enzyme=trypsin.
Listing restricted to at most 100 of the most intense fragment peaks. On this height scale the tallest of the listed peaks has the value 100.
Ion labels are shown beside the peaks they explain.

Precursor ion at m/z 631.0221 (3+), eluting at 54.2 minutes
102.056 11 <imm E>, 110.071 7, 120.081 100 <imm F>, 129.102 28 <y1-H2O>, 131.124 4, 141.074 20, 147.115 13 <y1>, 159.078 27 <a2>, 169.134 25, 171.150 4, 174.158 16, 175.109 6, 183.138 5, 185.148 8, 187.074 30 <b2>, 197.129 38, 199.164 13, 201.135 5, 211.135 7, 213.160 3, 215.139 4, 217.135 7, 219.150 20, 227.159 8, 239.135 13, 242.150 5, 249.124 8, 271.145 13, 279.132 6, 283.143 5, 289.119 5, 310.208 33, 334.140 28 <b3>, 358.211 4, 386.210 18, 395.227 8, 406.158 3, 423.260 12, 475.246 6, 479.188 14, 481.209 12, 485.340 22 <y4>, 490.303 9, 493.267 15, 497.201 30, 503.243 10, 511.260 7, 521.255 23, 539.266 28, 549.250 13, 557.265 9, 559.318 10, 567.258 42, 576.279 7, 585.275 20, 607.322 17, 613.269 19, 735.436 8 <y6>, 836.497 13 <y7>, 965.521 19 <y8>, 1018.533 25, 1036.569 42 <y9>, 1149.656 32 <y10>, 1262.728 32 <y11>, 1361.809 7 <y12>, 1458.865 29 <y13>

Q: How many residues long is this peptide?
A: Residue count: 17.

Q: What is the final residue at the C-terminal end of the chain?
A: K, that is, lysine.

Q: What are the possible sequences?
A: GEFVPVLLAETSYPIKK (prob. 0.99)

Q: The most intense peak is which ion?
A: The signal at m/z 120.081 corresponds to imm F, namely the immonium ion of phenylalanine.

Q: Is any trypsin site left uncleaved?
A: 1 missed, following K16.